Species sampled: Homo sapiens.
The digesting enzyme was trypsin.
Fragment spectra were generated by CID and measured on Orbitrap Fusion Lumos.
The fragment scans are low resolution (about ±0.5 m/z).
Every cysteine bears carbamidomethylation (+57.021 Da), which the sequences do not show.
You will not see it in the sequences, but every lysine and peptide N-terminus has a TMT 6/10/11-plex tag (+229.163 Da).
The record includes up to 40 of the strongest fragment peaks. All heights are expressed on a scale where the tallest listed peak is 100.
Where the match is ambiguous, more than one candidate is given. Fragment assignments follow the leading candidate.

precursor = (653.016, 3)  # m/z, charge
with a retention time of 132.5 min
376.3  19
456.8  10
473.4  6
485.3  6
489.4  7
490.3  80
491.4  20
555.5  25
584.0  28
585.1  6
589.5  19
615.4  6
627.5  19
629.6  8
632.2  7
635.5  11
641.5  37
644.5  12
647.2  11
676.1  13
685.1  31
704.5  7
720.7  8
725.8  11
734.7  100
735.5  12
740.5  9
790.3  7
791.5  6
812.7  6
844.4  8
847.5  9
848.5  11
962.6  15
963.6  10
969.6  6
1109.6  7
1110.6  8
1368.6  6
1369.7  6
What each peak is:
- 376.3: y1 +K
- 490.3: y2 +N
- 589.5: y3 +V
- 704.5: y4 +D
- 848.5: y6 +GS
- 1110.6: y8 +DF
- 847.5: b5
- 962.6: b6 +D
- 1109.6: b7 +F
- 555.5: b7++
- 584.0: b8++ +G
- 627.5: b9++ +S
- 1368.6: b10 +D
- 685.1: b10++
- 734.7: b11++ +V
- 489.4: y7-H2O++
- 647.2: parent-H2O+++
- 491.4: y2 13C
- 963.6: b6 13C
Peptide call: VEFLEDFGSDVNK
How sure: 0.99
Close rivals: none in contention
Mods: only the fixed ones
Chemical formula: C83[13C]8H139N17[15N]2O28
Explained intensity: 68%
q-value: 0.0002
Taxon: Homo sapiens
Residues whose order the peaks leave open: V1-E5